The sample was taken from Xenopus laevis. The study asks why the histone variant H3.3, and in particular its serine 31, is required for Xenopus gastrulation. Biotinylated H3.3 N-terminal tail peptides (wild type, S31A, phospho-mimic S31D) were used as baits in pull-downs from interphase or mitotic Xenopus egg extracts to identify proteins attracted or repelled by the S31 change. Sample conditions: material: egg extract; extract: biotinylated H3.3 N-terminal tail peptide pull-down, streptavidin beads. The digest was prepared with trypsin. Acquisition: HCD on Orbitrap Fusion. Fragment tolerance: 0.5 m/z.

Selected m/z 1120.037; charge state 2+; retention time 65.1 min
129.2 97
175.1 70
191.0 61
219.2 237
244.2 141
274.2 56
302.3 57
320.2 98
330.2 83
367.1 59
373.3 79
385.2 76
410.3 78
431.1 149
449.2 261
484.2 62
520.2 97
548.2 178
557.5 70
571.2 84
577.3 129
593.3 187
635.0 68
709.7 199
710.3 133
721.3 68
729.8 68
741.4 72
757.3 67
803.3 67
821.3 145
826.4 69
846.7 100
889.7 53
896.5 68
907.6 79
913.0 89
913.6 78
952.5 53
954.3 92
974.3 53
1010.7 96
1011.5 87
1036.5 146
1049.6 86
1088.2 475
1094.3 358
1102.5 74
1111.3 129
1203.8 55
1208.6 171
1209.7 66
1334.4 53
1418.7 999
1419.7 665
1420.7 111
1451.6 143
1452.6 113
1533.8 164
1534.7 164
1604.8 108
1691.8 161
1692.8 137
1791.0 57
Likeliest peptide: M[Oxidation]ATEVSADPLGDEWKGYVVR, probability 99%
Explained intensity: 59% | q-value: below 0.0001 | From protein: 40S ribosomal protein S6 (rps6.L, Q7ZYU0) | Position in protein: 32-51 | Protein's organism: Xenopus laevis | Precursor neutral mass: 2238.059 Da | Residues the ladder does not order: M1-A2, P9-L10, G11-D12, G16-Y17
Assigned peaks:
175.1: y1
191.0: a2
219.2: b2
274.2: y2
302.3: b3-H2O
320.2: b3
373.3: y3
431.1: b4-H2O
449.2: b4
520.2: a5
548.2: b5
593.3: y5
710.3: y12 2+
721.3: y6
803.3: b8-H2O
821.3: b8
846.7: y15 2+
907.6: y7
1036.5: y8
1111.3: precursor-H2O 2+
1208.6: y10
1209.7: y10 iso1
1418.7: y12
1419.7: y12 iso1
1533.8: y13
1534.7: y13 iso1
1604.8: y14
1691.8: y15
1692.8: y15 iso1
1791.0: y16